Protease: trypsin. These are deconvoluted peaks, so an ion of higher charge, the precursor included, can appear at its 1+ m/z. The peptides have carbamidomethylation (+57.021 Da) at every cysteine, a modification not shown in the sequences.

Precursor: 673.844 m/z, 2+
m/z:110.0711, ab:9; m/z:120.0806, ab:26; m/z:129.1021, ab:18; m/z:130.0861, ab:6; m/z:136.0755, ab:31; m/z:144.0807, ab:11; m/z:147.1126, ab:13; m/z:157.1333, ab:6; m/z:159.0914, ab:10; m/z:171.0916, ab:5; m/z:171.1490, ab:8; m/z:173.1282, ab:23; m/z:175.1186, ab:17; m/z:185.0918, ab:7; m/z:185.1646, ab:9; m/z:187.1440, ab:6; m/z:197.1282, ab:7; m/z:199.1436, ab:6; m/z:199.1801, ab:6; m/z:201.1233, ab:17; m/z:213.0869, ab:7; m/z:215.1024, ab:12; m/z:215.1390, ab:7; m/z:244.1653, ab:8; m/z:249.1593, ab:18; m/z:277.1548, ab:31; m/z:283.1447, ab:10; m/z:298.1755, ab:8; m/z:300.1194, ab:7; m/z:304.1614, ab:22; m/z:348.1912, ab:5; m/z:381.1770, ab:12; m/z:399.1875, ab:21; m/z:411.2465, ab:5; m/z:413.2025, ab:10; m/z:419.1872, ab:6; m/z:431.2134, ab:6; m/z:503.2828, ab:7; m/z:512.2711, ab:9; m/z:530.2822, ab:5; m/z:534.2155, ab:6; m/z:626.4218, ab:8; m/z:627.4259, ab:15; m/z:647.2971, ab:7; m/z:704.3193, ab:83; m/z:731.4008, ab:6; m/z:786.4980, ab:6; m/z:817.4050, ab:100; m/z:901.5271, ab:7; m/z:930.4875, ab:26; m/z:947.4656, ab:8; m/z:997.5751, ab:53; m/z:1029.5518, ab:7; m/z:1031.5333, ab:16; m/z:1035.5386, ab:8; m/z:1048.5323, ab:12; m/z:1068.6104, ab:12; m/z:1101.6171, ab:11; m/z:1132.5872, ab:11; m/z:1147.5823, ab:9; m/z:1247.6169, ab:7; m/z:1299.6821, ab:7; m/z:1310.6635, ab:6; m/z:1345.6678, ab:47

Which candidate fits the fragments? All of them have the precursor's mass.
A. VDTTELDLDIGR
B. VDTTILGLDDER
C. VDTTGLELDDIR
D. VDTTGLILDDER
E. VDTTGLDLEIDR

B - VDTTILGLDDER.

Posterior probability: 0.99
Peak identities: y1 (175.12) | b2 (215.10) | y2 (304.16) | b4-H2O (399.19) | y3 (419.19) | internal DTTI (431.21) | b5-H2O (512.27) | b5 (530.28) | y4 (534.22) | y5 (647.30) | y6 (704.32) | y7 (817.41) | y8 (930.49) | y9 (1031.53) | y10 (1132.59) | y11 (1247.62)